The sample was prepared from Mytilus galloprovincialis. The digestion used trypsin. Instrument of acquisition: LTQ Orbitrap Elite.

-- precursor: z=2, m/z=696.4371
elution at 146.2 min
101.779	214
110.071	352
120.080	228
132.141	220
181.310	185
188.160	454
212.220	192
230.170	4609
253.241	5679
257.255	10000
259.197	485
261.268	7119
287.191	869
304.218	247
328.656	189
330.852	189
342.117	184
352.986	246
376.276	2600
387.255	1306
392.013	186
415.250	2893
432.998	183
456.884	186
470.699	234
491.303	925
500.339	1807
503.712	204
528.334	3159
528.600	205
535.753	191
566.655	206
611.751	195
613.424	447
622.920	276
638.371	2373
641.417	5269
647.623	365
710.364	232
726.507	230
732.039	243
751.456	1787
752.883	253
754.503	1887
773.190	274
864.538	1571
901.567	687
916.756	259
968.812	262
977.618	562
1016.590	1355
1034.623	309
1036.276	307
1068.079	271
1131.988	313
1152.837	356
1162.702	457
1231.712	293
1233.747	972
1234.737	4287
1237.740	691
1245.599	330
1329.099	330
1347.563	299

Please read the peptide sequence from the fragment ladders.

The precursor ion (m/z 696.4371, charge 2+) has a neutral mass of 1390.860 Da.

y ions: C-terminus first, starting mass water plus a proton (19.018):
y1 376.276: +357.258 = K(+229.16)
y2 491.303: +115.027 = D
y3 638.371: +147.068 = F
y4 751.456: +113.085 = L/I
y5 864.538: +113.082 = L/I
y6 977.618: +113.080 = L/I
Interval from the last y ion to the full peptide (MH+): 414.25 = a gap (could be A + N, or G + Q, after taking off the terminal +229.16, in either order)

Series: b; read from: N-terminus; start: a proton (1.007):
b1 287.191: +286.184 = G with the terminal +229.16
b2 415.250: +128.059 = Q
b3 528.334: +113.084 = L/I
b4 641.417: +113.083 = L/I
b5 754.503: +113.086 = L/I
b6 901.567: +147.064 = F
b7 1016.590: +115.023 = D
How far from the last b ion to MH+ minus water? 357.27 = K(+229.16)

(+229.16)-GQILIFDK(+229.16) matches; calculated mass 1390.859 Da. The mass differences alone cannot distinguish L from I.

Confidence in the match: 99%
Annotated peaks: immonium F = 120.080, tag ion = 230.170, a1+ = 259.197, b1+ = 287.191, y1+ = 376.276, a2+ = 387.255, b2+ = 415.250, y2+ = 491.303, a3+ = 500.339, b3+ = 528.334, a4+ = 613.424, y3+ = 638.371, b4+ = 641.417, a5+ = 726.507, y4+ = 751.456, b5+ = 754.503, y5+ = 864.538, b6+ = 901.567, y6+ = 977.618, b7+ = 1016.590